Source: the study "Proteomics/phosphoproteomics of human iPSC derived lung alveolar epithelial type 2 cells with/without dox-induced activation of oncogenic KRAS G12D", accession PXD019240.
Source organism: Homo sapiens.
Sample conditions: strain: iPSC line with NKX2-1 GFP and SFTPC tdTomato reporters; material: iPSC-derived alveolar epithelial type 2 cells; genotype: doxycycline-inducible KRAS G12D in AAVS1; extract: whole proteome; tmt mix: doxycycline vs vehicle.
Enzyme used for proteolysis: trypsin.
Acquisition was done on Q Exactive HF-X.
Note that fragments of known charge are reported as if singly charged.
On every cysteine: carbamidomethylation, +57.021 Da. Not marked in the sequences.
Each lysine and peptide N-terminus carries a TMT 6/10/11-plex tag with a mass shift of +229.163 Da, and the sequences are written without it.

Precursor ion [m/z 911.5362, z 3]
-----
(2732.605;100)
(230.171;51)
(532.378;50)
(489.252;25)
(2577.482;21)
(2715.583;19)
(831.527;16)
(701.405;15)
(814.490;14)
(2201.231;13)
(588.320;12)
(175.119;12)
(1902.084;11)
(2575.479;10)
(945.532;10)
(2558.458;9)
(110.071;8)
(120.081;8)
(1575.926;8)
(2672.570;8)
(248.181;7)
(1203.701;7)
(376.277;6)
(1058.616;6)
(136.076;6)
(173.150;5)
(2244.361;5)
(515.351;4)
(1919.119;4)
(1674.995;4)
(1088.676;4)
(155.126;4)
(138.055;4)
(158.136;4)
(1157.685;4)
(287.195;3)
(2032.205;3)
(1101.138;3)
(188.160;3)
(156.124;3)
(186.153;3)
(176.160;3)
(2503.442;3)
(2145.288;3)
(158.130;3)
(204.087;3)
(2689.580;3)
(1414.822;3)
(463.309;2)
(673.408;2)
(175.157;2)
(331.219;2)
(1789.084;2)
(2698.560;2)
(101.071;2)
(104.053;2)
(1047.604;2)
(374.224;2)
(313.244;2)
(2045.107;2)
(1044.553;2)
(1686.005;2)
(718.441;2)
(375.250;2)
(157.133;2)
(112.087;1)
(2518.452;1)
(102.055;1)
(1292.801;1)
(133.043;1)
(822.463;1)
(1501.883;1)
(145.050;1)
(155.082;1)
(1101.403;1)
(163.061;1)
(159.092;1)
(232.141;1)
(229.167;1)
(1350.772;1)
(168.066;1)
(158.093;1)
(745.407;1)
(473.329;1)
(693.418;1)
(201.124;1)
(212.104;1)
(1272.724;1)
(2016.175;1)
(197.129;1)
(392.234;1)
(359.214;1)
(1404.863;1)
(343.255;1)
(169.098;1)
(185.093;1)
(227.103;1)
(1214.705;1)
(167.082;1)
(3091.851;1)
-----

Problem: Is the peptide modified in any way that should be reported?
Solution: No, none to report.

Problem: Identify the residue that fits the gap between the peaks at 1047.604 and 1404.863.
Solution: The gap equals 357.259 and corresponds to lysine (K) with a TMT 6/10/11-plex tag, which has a residue mass of 357.258.

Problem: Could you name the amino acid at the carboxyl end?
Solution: Arginine, i.e. R.

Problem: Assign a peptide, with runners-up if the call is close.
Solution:
#1 GSDVIIMLVGNKTDLADKR: confident, 99%

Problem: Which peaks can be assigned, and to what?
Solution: 175.12: y1, 532.38: y2, 718.44: y4, 831.53: y5, 1047.60: y7, 1404.86: y8, 1575.93: y10, 1675.00: y11, 1919.12: y13, 2032.21: y14, 2145.29: y15, 2244.36: y16, 287.20: b1, 374.22: b2, 489.25: b3, 588.32: b4, 701.41: b5, 814.49: b6, 945.53: b7, 1058.62: b8, 1157.69: b9, 1214.71: b10, 1686.01: b12, 1902.08: b14, 2201.23: b17, 158.09: y1-NH3, 515.35: y2-NH3, 1501.88: y9-NH3, 673.41: a5, 2732.61: precursor, 104.05: Imm-M, 112.09: Imm-R-NH3, 230.17: intact tag

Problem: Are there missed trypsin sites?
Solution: 2; cleavage was missed after K12 and K18.

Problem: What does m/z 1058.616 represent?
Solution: m/z 1058.616 is b8: the first 8 residues (GSDVIIML), charge 1+.